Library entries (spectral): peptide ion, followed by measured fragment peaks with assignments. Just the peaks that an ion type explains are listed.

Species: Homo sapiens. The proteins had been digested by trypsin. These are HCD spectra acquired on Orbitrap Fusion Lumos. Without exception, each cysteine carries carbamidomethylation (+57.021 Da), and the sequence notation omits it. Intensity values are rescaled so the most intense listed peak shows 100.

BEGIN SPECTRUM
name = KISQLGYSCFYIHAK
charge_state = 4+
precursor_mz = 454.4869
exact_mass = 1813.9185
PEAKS
147.113=26 = y1
200.139=33 = y2-H2O
201.123=31 = y2-NH3
355.209=69 = y3
440.247=33 = b4-NH3
457.278=51 = b4
468.295=29 = y4
469.735=26 = y7++
631.356=58 = y5
778.426=100 = y6
1025.490=47 = y8
END SPECTRUM
Reliability: high, 99%